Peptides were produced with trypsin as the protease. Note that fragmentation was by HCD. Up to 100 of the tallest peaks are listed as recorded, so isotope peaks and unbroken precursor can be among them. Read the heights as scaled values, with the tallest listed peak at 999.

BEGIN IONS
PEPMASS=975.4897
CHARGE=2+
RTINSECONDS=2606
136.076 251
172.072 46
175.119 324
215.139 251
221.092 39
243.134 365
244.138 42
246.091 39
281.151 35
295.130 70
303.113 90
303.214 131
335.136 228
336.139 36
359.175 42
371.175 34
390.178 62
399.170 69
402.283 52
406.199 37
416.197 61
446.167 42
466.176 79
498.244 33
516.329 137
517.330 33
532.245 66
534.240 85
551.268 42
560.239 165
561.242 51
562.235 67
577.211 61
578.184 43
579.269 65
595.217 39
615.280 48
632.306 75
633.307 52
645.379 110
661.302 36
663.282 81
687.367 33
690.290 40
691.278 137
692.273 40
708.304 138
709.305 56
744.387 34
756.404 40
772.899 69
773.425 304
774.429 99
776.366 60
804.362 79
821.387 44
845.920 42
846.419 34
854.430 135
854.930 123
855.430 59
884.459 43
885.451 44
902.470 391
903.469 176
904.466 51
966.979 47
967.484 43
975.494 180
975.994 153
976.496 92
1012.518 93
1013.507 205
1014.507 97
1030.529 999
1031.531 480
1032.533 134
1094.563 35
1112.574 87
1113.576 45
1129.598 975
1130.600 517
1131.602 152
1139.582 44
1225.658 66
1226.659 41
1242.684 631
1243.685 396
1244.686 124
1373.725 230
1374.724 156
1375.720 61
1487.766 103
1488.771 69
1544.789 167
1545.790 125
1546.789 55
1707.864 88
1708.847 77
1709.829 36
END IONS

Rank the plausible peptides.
{"LEYGNMLVQEQENVKR": "99%"}

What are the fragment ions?
y8 at 1030.529 | y9 at 1129.598 | y10 at 1242.684 | y9 iso1 at 1130.600 | y8 iso1 at 1031.531 | y10 iso1 at 1243.685 | y7 at 902.470 | b2 at 243.134 | y1 at 175.119 | y6 at 773.425 | a2 at 215.139 | Y immonium at 136.076 | y11 at 1373.725 | int. YGN at 335.136 | y8-NH3 at 1013.507 | p++ at 975.494 | y7 iso1 at 903.469 | y13 at 1544.789 | b5-NH3 at 560.239 | y11 iso1 at 1374.724 | p++ iso1 at 975.994 | y9 iso2 at 1131.602 | b6 at 708.304 | y4 at 516.329 | b6-NH3 at 691.278 | y14++ at 854.430 | y8 iso2 at 1032.533 | y2 at 303.214 | y13 iso1 at 1545.790 | y10 iso2 at 1244.686 | y14++ iso1 at 854.930 | y12 at 1487.766 | y6 iso1 at 774.429 | y8-NH3 iso1 at 1014.507 | y8-H2O at 1012.518 | p++ iso2 at 976.496 | int. GNM at 303.113 | y14 at 1707.864 | y9-NH3 at 1112.574 | b7-NH3 at 804.362 | int. YGNM at 466.176 | y12 iso1 at 1488.771 | y13++ at 772.899 | y10-NH3 at 1225.658 | int. GNML at 416.197 | y11 iso2 at 1375.720 | y14++ iso2 at 855.430 | b6 iso1 at 709.305 | y13 iso2 at 1546.789 | y3 at 402.283 | b5-NH3 iso1 at 561.242 | y7 iso2 at 904.466 | p-NH3++ at 966.979 | int. GN at 172.072 | y9-NH3 iso1 at 1113.576 | y7-NH3 at 885.451 | b7 at 821.387 | y7-H2O at 884.459 | p-NH3++ iso1 at 967.484 | b2 iso1 at 244.138 | int. NML at 359.175 | y14-NH3++ at 845.920 | y10-NH3 iso1 at 1226.659 | y6-NH3 at 756.404 | b6-H2O at 690.290 | int. YG at 221.092 | int. NM at 246.091 | b3 at 406.199 | int. YGN iso1 at 336.139 | y14-NH3++ iso1 at 846.419 | y12++ at 744.387 | y4 iso1 at 517.330 | y11++ at 687.367